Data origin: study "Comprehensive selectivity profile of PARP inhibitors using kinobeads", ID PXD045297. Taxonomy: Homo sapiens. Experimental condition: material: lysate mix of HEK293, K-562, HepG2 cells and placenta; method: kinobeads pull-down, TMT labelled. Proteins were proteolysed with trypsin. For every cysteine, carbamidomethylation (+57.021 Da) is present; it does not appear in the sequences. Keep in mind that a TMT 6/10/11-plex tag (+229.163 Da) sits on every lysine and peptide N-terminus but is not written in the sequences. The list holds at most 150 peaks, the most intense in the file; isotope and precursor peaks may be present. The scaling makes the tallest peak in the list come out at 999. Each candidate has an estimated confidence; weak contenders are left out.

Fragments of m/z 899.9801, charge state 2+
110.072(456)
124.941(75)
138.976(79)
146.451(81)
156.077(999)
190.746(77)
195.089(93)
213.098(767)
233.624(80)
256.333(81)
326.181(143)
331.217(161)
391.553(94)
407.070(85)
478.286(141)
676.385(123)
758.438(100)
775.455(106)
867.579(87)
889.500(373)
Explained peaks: y1 +H (156.077), y2 +G (213.098), y3 +I (326.181), b1 +T (331.217), b2 +F (478.286), b4 +PT (676.385), b5 +V (775.455), b6 +N (889.500), y2-H2O (195.089), imm(H) (110.072)
Interpretation: TFPTVNPTTGEVIGH - 0.99
Chemical formula: C78[13C]4H128N19[15N]O25
Matched intensity: 80%
Backbone bonds with an ion: 8 of 14
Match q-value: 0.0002
Protein match: Aldehyde dehydrogenase X, mitochondrial (ALDH1B1, P30837)
Observed mass: 1797.946 Da
Peptide ends: one end was not made by the enzyme